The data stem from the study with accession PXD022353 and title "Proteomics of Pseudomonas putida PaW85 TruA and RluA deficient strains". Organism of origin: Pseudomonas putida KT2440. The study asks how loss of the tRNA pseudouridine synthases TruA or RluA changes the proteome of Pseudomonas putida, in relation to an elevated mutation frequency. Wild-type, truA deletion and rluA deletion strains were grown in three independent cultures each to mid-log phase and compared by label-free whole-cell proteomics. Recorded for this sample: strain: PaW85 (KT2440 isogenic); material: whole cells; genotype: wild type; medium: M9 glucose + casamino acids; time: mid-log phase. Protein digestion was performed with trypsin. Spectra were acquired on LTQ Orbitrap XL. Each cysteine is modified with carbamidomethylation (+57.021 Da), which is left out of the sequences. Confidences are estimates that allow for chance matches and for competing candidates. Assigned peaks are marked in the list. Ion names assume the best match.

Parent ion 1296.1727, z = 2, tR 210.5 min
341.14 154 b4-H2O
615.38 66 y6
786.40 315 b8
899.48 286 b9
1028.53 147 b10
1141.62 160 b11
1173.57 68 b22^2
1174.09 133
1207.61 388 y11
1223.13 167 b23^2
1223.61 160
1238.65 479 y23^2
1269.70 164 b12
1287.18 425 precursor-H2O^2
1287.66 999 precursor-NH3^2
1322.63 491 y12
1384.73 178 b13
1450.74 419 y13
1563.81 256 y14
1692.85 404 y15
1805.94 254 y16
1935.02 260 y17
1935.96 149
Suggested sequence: DGVSVAKEIELKDAFENMGAQLVK
Probability: 90%
Mods: none
Elemental formula: C113H187N29O38S
Backbone bonds with an ion: 11 of 23
Measured neutral mass: 2590.331 Da
Order not fixed by the main ion series: G2-K7, A14-M18, G19-L22